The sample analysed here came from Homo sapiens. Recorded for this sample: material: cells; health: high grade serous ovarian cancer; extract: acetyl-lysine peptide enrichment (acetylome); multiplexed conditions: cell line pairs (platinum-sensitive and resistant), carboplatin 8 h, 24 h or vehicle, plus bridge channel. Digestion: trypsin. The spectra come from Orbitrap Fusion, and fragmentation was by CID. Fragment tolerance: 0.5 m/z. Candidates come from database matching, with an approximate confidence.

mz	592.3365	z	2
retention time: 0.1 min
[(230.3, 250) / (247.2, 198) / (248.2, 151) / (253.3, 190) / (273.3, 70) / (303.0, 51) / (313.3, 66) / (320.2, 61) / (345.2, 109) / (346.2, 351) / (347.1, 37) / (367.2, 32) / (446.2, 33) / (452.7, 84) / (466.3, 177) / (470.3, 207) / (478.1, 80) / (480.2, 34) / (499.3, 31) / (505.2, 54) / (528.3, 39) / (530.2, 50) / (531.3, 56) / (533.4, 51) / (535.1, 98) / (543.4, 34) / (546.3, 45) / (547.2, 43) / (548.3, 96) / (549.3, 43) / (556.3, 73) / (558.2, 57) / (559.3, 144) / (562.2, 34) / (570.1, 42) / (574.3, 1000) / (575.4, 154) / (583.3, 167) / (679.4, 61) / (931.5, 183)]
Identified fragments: 367.2 b1; 466.3 y4; 480.2 b2; 583.3 parent-H2O++
Candidates, best first:
1) (tmt)-HLHTHGPR - 0.90
Modifications: a TMT 6/10/11-plex tag on the N-terminus; Formula: C49[13C]4H83N18[15N]O12; Theoretical neutral mass: 1182.6573 Da; Error: +1.0 ppm; Bonds covered: 3 of 7; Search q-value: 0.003; Measured neutral mass: 1182.658 Da; Stretches of unproven order: H3-T4, H5-R8